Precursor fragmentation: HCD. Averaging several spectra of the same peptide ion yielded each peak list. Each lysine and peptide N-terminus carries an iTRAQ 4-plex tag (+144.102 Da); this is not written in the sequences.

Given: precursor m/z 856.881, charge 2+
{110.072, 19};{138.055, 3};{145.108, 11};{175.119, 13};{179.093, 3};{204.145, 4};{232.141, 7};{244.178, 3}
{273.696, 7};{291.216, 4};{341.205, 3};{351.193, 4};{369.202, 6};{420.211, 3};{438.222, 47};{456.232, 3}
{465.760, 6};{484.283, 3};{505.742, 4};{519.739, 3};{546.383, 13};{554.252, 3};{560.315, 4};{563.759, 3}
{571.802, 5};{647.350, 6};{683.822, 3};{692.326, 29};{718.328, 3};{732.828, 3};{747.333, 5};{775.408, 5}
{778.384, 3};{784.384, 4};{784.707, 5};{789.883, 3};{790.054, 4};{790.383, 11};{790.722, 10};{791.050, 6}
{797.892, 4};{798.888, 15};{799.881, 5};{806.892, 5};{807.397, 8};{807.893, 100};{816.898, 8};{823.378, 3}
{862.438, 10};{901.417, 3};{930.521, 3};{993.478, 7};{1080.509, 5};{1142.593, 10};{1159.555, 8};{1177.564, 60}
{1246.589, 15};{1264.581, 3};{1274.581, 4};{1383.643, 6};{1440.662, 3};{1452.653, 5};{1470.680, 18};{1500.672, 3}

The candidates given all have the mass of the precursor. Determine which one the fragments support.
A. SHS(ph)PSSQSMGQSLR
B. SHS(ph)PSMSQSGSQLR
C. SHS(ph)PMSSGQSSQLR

B
Looking at matched b and y ions, we get 8 for A, 10 for B and 7 for C.

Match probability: 0.99
What each peak is:
* 175.119 = y1+
* 560.315 = y5+
* 647.350 = y6+
* 775.408 = y7+
* 862.438 = y8+
* 993.478 = y9+
* 1080.509 = y10+
* 1177.564 = y11+
* 232.141 = b1+
* 369.202 = b2+
* 1159.555 = y11-H2O+
* 1246.589 = y12-H3PO4+
* 1383.643 = y13-H3PO4+
* 692.326 = y13-H3PO4++
* 351.193 = b2-H2O+
* 438.222 = b3-H3PO4+
* 1440.662 = b13-H3PO4+
* 204.145 = a1+
* 341.205 = a2+
* 807.893 = precursor-H3PO4++
* 110.072 = immonium H
* 145.108 = intact tag